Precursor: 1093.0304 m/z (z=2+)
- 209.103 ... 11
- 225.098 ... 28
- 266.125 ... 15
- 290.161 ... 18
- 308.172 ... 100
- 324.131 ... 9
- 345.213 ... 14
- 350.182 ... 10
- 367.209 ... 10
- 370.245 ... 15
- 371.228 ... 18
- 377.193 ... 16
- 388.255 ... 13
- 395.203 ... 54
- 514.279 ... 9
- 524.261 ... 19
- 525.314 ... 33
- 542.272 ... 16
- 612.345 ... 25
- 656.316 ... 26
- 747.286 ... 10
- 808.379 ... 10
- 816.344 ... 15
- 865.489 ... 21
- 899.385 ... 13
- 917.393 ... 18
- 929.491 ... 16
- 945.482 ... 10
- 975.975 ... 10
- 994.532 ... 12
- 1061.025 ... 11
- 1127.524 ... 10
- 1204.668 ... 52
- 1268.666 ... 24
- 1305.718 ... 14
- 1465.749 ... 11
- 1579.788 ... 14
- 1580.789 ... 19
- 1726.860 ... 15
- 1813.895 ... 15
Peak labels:
y3 388.255
y4 525.314
y5 612.345
y8 929.491
y11 1268.666
b3 308.172
b4 395.203
b5 542.272
b6 656.316
b7 816.344
b8 917.393
b10 1127.524
y3-H2O 370.245
y3-NH3 371.228
y8-CH4SO 865.489
y9-CH4SO 994.532
y11-CH4SO 1204.668
y12-CH4SO 1305.718
y13-CH4SO 1465.749
y14-CH4SO 1579.788
y15-CH4SO 1726.860
y16-CH4SO 1813.895
b3-H2O 290.161
b4-H2O 377.193
b5-H2O 524.261
b8-H2O 899.385
a4 367.209
a5 514.279
p-CH4SO++ 1061.025
int AH 209.103
int HS 225.098
int HQ 266.125
y14-CH4SO isotope 1580.789
Candidates:
  VAHSFNC[Carbamidomethyl]TPIEGM[Oxidation]LSHQLK, probability 99%
Mods: carbamidomethylation on C7 and oxidation on M13 | Molecular formula: C94H149N27O29S2 | Bond coverage: 11 of 18 | Protein's organism: Homo sapiens

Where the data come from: Organism(s): Homo sapiens. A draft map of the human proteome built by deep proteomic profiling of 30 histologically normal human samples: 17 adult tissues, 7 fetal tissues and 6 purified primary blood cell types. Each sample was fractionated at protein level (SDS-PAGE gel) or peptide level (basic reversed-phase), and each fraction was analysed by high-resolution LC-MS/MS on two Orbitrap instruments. Experimental condition: clinical group: histologically normal; time: fetal; material: ovary; extract: basic reversed-phase peptide fractionation; method: basic reversed-phase fractionation, LTQ Orbitrap Elite; fraction: 01. The digesting enzyme was trypsin. MS/MS fragmentation: HCD.